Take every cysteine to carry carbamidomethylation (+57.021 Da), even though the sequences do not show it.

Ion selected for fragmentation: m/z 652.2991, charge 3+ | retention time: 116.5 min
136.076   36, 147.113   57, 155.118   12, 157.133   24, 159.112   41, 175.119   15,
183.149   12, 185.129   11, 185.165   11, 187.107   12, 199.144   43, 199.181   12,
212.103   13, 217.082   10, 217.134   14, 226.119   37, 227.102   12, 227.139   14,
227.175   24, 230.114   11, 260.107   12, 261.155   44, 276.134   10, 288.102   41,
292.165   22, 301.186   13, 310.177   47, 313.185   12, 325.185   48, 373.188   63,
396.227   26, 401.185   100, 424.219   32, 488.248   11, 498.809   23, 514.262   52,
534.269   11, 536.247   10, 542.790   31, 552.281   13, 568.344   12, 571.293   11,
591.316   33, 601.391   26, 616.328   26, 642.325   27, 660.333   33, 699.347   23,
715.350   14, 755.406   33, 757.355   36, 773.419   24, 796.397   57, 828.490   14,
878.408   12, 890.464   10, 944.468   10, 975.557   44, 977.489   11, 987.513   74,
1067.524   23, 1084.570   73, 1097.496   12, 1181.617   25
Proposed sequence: [Delta:H(2)C(2)]-TCLLNETGDEPFQYKN
Estimated confidence: 0.90
Modifications: an acetaldehyde adduct on the N-terminus | Error: -1.2 ppm | Explained intensity: 32% | Bonds covered: 10 of 15 | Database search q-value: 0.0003 | Order taken from the database: T1-C2, N5-E6, G8-E10, K15-N16
Peak annotations:
401.185 → b3
373.188 → a3
796.397 → y6
514.262 → b4
261.155 → y2
288.102 → b2
757.355 → b6
136.076 → imm(Y)
424.219 → y3
699.347 → y5
552.281 → y4
260.107 → a2
1097.496 → y9
534.269 → y4-H2O
536.247 → int PFQY

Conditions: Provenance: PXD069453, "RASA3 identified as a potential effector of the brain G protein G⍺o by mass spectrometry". The specimen is from Mus musculus. Experimental condition: material: whole brain lysate immunoprecipitate; treatment: anti-Gαo IP, GDP; dose: 100 µM nucleotide; extract: gel plug in-gel tryptic digest. Digested with trypsin. Source instrument: Q Exactive Plus.